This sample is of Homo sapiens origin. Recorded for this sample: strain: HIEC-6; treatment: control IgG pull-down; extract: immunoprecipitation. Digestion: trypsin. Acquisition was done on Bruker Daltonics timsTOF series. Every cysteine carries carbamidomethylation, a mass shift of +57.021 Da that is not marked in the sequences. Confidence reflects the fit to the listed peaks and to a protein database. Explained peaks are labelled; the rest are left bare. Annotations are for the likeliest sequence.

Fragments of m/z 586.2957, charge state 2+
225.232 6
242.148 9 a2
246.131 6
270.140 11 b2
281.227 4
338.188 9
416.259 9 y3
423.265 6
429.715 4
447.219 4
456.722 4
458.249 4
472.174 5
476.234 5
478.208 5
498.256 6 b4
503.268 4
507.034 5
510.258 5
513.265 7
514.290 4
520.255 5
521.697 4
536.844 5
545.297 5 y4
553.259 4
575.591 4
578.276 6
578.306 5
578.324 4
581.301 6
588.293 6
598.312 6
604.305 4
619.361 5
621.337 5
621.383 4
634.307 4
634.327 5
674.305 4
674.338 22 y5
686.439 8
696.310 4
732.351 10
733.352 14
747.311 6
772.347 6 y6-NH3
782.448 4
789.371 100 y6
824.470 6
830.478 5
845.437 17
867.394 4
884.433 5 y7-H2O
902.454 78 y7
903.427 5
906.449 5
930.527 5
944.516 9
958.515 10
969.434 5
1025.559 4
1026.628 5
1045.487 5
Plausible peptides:
#1 (+42.01)-NLLDEELQR, 0.80
Neutral mass: 1170.577 Da